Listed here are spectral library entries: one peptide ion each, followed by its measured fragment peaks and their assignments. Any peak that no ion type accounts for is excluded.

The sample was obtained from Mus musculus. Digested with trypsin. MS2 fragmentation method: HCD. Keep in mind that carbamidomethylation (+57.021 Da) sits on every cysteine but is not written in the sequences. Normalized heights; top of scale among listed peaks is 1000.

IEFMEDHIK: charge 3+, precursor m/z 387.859
mass 102.06 I 129 ann imm(E)
mass 104.05 I 226 ann imm(M)
mass 110.07 I 302 ann imm(H)
mass 120.08 I 1000 ann imm(F)
mass 129.10 I 300 ann y1-H2O
mass 130.09 I 231 ann y1-NH3
mass 147.11 I 203 ann y1
mass 215.14 I 266 ann a2
mass 243.13 I 95 ann b2
mass 260.20 I 107 ann y2
mass 397.26 I 131 ann y3
mass 512.28 I 92 ann y4
mass 623.31 I 71 ann y5-H2O
mass 641.33 I 124 ann y5
mass 772.37 I 142 ann y6
Conf.: 0.99

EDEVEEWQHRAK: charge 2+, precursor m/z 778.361
mass 102.06 I 494 ann a1
mass 110.07 I 185 ann imm(H)
mass 129.10 I 195 ann y1-H2O
mass 130.09 I 99 ann y1-NH3
mass 147.11 I 151 ann y1
mass 159.09 I 179 ann imm(W)
mass 201.12 I 278 ann y2-NH3
mass 217.08 I 242 ann a2
mass 218.15 I 154 ann y2
mass 227.07 I 769 ann b2-H2O
mass 229.12 I 326 ann int EV
mass 241.08 I 115 ann int EE-H2O
mass 245.08 I 948 ann b2
mass 259.09 I 201 ann int EE
mass 294.17 I 97 ann int HR
mass 344.15 I 102 ann int DEV
mass 346.12 I 83 ann a3
mass 356.11 I 635 ann b3-H2O
mass 358.16 I 113 ann int EVE
mass 374.12 I 1000 ann b3
mass 374.25 I 521 ann y3
mass 413.23 I 87 ann y6^2+
mass 445.20 I 116 ann a4
mass 455.18 I 241 ann b4-H2O
mass 468.74 I 127 ann y7-H2O^2+
mass 473.19 I 134 ann b4
mass 477.75 I 80 ann y7^2+
mass 494.28 I 151 ann y4-NH3
mass 511.31 I 728 ann y4
mass 542.27 I 176 ann y8^2+
mass 591.80 I 201 ann y9^2+
mass 608.30 I 77 ann int WQHR
mass 622.34 I 144 ann y5-NH3
mass 639.37 I 566 ann y5
mass 647.32 I 119 ann y10-H2O^2+
mass 656.32 I 120 ann y10^2+
mass 713.84 I 103 ann y11^2+
mass 769.35 I 238 ann p-H2O^2+
mass 808.42 I 81 ann y6-NH3
mass 825.45 I 865 ann y6
mass 936.48 I 101 ann y7-H2O
mass 954.49 I 706 ann y7
mass 1065.52 I 140 ann y8-H2O
mass 1066.50 I 89 ann y8-NH3
mass 1083.53 I 891 ann y8
mass 1182.60 I 197 ann y9
Conf.: 0.99